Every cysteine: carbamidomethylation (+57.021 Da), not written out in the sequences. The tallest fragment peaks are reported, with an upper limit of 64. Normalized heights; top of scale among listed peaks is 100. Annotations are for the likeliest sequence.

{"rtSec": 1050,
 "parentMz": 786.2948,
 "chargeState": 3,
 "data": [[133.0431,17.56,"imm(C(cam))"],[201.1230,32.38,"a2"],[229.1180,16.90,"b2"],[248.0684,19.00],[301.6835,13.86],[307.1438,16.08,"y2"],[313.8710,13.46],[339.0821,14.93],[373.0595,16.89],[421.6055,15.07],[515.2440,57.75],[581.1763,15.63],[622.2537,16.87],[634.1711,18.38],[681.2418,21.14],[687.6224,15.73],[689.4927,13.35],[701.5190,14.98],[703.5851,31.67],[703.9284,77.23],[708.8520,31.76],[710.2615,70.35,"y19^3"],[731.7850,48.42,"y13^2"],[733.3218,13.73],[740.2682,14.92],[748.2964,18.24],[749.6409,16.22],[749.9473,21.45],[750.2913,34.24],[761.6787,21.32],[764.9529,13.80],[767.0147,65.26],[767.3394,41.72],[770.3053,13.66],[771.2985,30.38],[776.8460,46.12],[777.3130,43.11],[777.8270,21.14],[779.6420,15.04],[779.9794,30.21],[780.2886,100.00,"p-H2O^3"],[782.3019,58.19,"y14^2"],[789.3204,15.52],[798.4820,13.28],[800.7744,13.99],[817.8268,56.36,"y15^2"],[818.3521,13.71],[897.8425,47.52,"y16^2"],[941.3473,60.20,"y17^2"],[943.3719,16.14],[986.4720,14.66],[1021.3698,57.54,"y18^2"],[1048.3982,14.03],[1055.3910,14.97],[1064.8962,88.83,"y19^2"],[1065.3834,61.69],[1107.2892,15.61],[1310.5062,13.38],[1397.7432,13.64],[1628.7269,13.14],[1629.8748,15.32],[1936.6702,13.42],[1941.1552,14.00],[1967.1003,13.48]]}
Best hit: DLSCSCATGGSCTCASSCKCK - probable, 90%
PTMs: only the fixed ones
Share of listed intensity explained: 37%
Backbone bonds with an ion: 8 of 20
Stretches of unproven order: D1-L2, G9-K19, C20-K21

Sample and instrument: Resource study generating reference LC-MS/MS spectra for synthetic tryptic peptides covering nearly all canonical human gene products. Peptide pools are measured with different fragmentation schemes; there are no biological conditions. For these spectra the fragmentation method was HCD. These are synthetic peptides, not a digest.